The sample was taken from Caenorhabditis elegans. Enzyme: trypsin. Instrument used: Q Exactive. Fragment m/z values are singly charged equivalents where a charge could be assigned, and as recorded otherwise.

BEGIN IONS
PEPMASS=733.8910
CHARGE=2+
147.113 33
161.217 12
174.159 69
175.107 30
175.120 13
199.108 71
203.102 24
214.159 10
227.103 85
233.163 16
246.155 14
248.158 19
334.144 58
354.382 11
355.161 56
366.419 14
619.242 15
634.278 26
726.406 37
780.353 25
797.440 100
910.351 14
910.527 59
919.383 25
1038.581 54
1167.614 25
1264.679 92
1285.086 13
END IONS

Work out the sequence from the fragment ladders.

Precursor record: m/z 733.8910 | charge 2+ | neutral mass 1465.767 Da.

y ions read from the C-terminal end; the starting point is water plus a proton (19.018):
y1 147.113: +128.095 = K
y2 248.158: +101.045 = T
y? 726.406: +478.248 = an open gap
y? 797.440: +71.034 = A
y? 910.527: +113.087 = L/I
y? 1038.581: +128.054 = Q
y? 1167.614: +129.033 = E
y? 1264.679: +97.065 = P
Between the last y ion and the whole peptide (MH+): 202.10 = a mass that would fit A + M, or T + T

The steps fix [gap 202.10]PEQLA[gap 478.248]TK, where a mass stands for residues that they leave open. Any L could be I.

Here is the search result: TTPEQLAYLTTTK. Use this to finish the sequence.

The gap of 202.10 is TT, calculated 202.095.
The gap of 478.248 is YLTT, calculated 478.243.
Whole peptide: calculated 1465.766 Da, measured 1465.767.

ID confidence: 0.99
Ion assignments:
y1+	147.113
y2+	248.158
y6+	726.406
y7+	797.440
y8+	910.527
y9+	1038.581
y10+	1167.614
y11+	1264.679
b2+	203.102
a2+	175.107
internal-TP	199.108
internal-PE	227.103
internal-PEQ	355.161